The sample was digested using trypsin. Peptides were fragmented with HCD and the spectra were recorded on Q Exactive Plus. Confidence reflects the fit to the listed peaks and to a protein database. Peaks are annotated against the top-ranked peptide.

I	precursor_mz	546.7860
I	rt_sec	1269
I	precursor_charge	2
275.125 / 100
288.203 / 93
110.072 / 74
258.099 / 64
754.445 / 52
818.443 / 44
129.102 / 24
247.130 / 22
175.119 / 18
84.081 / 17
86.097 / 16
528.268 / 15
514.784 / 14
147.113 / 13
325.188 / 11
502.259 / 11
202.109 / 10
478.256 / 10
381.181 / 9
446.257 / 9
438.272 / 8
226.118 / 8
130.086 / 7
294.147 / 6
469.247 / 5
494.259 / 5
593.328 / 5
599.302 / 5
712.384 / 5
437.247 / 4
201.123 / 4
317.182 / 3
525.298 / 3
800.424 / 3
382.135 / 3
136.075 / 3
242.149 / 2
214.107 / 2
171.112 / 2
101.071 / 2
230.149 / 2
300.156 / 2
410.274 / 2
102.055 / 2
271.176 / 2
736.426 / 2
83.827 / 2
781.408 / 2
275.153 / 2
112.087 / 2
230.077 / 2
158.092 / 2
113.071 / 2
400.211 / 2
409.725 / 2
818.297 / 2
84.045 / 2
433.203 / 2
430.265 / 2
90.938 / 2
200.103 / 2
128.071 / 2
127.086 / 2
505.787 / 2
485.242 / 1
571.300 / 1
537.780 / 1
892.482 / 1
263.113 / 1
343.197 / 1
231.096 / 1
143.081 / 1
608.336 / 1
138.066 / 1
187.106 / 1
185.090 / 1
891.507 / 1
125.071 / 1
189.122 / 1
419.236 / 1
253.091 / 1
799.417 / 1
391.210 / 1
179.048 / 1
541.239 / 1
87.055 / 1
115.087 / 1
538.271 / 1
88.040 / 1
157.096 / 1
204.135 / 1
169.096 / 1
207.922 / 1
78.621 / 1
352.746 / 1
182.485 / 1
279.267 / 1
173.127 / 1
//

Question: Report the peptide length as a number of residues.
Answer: 9 amino acid residues.

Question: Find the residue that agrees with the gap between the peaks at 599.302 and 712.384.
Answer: Gap: 113.082 | Match: leucine or isoleucine (L/I) | Residue mass: 113.084

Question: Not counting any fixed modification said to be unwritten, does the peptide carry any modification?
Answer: Yes, modified as follows: oxidation on M8.

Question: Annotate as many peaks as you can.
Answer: 275.125 b2, 110.072 Imm-H, 754.445 y7-CH4SO, 818.443 y7, 129.102 y1-H2O, 247.130 a2, 84.081 Imm-K-NH3, 86.097 Imm-L/I, 514.784 parent-CH4SO^2, 147.113 y1, 325.188 internal-PQV, 478.256 y8^2, 381.181 y3, 446.257 y8-CH4SO^2, 438.272 internal-PQVL, 226.118 internal-PQ, 130.086 y1-NH3, 294.147 y2, 469.247 y8-H2O^2, 494.259 y4, 593.328 y5, 599.302 b5, 712.384 b6, 201.123 internal-LS, 317.182 y3-CH4SO, 525.298 internal-PQVLS, 800.424 y7-H2O, 101.071 Imm-Q, 230.149 y2-CH4SO, 300.156 b5^2, 781.408 b7-H2O, 400.211 b7^2, 409.725 y7^2, 84.045 Imm-Q-NH3, 430.265 y4-CH4SO, 537.780 parent-H2O^2, 891.507 y8-CH4SO, 799.417 b7, 391.210 b7-H2O^2, 538.271 parent-NH3^2, 173.127 internal-LS-CO

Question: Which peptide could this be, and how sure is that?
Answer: HHPQVLSM[+15.9949]K
ID confidence: near certain

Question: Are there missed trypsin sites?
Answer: No missed cleavages.

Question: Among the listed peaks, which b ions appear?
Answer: b2, b5, b6 and b7.

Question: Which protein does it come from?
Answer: Bifunctional purine biosynthesis protein ATIC (ATIC, P31939), residues 469 to 477.

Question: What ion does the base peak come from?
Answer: At m/z 275.125 the ion is b2, which denotes the first 2 residues (HH), charge 1+.